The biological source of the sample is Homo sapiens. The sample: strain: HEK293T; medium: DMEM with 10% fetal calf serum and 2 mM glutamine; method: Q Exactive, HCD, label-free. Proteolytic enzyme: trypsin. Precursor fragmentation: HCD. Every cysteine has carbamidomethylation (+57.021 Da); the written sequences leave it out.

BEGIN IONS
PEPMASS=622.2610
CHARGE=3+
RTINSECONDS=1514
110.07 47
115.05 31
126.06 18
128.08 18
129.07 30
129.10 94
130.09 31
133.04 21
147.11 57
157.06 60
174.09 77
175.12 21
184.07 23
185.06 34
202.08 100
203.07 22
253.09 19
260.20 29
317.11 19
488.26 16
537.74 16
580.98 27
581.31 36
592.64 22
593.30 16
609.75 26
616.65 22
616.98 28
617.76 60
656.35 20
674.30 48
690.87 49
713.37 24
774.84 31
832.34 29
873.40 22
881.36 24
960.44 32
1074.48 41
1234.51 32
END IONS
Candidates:
1) NSDSNLCNSCGHQMLK (0.99)
Formula: C71H117N25O28S3
Precursor mass error: -2.7 ppm
Cleavages seen: 11 of 15
Source protein: cGMP-inhibited 3',5'-cyclic phosphodiesterase 3B (PDE3B, Q13370)
Position in protein: 570-585
Ion assignments:
202.08	b2+
129.10	y1-H2O+
174.09	a2+
617.76	y10++
147.11	y1+
674.30	y11++
110.07	immonium H
1074.48	y9+
185.06	b2-NH3+
960.44	y8+
1234.51	y10+
774.84	y13++
130.09	y1-NH3+
260.20	y2+
832.34	y14++
713.37	y6+
184.07	b2-H2O+
203.07	int. SD
873.40	y7+
133.04	immonium C(cam)
656.35	y5+
317.11	b3+
537.74	y9++